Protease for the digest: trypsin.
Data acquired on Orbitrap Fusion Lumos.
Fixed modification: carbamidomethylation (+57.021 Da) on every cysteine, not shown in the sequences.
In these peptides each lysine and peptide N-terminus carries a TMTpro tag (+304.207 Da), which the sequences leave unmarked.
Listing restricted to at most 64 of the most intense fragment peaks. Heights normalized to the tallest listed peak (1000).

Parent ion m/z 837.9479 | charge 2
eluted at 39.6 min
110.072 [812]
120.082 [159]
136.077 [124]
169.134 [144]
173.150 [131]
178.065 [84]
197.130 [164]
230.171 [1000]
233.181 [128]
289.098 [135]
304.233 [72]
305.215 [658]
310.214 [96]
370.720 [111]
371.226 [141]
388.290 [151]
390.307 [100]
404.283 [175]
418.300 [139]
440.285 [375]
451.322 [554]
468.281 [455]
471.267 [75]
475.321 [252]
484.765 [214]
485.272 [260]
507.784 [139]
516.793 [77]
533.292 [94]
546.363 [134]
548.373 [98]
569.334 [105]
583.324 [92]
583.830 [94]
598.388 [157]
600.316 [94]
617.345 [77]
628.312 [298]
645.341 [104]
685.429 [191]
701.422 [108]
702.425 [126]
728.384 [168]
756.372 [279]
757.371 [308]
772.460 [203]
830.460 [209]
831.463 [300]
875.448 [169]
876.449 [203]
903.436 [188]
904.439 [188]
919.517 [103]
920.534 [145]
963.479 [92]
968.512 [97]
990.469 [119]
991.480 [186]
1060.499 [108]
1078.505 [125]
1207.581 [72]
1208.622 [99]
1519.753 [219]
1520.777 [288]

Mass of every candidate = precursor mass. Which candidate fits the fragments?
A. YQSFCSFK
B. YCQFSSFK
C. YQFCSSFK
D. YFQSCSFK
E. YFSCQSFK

Choose B, YCQFSSFK.

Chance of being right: 0.99
Assigned peaks: Imm-F = 120.082 | Imm-Y = 136.077 | whole tag = 305.215 | a1 = 440.285 | y1 = 451.322 | b1 = 468.281 | y2 = 598.388 | a2 = 600.316 | b2 = 628.312 | y3 = 685.429 | a3 = 728.384 | b3 = 756.372 | y4 = 772.460 | a4 = 875.448 | b4 = 903.436 | b4 isotope = 904.439 | y5 = 919.517 | b5 = 990.469 | b6-NH3 = 1060.499